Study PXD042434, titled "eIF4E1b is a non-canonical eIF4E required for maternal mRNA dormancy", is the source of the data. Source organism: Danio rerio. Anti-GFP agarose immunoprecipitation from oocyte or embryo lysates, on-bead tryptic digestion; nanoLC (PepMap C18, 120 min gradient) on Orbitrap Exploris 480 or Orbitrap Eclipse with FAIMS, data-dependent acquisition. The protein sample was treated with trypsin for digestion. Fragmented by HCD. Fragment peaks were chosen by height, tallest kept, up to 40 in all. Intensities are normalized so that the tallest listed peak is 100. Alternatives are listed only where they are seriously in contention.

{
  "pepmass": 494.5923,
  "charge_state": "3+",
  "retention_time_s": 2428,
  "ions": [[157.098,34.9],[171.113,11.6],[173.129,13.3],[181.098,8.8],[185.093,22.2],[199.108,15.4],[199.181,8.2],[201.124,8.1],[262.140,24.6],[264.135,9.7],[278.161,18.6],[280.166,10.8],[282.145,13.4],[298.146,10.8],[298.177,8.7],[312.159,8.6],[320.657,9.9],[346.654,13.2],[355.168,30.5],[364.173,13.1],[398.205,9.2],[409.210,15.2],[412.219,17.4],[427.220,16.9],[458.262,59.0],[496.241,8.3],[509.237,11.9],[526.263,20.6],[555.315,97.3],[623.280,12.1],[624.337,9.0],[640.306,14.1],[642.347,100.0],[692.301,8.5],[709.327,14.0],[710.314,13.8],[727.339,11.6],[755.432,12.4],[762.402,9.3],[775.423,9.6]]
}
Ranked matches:
1. PTVNNNSISPPVDK | 99%
Elemental formula: C63H104N18O23; Precursor error: +2.0 ppm; Bond coverage: 10 of 13; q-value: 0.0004; Protein: Eukaryotic translation initiation factor 4E-binding protein 1 (eif4ebp1, Q6PFS8)
Identified fragments: 262.14 y2 | 458.26 y4 | 555.32 y5 | 278.16 y5(2+) | 642.35 y6 | 755.43 y7 | 199.11 b2 | 298.18 b3 | 412.22 b4 | 526.26 b5 | 640.31 b6 | 727.34 b7 | 624.34 y6-18 | 181.10 b2-18 | 280.17 b3-18 | 509.24 b5-17 | 623.28 b6-17 | 709.33 b7-18 | 710.31 b7-17 | 171.11 a2 | 157.10 internal SP-28 | 173.13 internal TV-28 | 185.09 internal SP | 201.12 internal TV | 264.14 internal SPP-18 | 282.15 internal SPP | 409.21 internal PPVD